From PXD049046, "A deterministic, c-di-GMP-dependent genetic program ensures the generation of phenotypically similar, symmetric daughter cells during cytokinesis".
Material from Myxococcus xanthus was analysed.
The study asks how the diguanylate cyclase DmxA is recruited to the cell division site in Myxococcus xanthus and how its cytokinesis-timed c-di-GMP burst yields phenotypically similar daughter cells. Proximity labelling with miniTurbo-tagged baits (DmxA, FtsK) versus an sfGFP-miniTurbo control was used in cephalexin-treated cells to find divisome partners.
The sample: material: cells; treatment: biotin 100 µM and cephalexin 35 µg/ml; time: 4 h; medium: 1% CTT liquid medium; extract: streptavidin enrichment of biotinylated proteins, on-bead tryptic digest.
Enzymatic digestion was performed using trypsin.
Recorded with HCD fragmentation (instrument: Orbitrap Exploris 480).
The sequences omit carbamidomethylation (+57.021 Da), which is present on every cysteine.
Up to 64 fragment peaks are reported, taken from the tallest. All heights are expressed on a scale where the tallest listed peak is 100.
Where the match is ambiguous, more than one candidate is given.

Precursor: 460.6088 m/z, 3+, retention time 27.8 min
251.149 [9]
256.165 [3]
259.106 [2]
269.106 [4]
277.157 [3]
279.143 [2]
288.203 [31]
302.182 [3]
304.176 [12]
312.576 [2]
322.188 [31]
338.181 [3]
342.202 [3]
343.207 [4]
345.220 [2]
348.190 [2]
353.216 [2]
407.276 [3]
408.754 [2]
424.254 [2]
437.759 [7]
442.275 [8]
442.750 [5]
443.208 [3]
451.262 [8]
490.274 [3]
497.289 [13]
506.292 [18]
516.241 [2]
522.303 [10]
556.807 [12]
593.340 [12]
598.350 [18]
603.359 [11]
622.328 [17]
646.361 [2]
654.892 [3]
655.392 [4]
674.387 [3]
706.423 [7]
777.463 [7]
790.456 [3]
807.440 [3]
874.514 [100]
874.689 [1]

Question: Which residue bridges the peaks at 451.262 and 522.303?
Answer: Here the gap is 71.041, a match for alanine (A) with its residue mass of 71.037.

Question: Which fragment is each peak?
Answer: 338.181 [y2], 451.262 [y3], 522.303 [y4], 593.340 [y5], 706.423 [y6], 777.463 [y7], 874.514 [y8], 437.759 [y8^2], 506.292 [y9^2], 598.350 [y11^2], 654.892 [y12^2], 256.165 [b3], 603.359 [b6], 302.182 [b6^2], 251.149 [internal-LH], 322.188 [internal-ALH], 348.190 [internal-ALY], 353.216 [internal-PALA], 424.254 [internal-PALAA], 655.392 [y12^2+i]

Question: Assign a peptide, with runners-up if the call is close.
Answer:
* ALALHPALAALYR [99%]

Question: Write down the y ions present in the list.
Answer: y2, y3, y4, y5, y6, y7, y8, y9, y11 and y12.

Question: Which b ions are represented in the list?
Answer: b3 and b6.

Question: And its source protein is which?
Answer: Phenylalanine 4-monooxygenase (BHS09_25705, A0AAE6G7X3), residues 468 to 480; number of other genes with the same peptide: 1.

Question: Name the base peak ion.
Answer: The peak at m/z 874.514 belongs to y8, i.e. the last 8 residues (PALAALYR), charge 1+.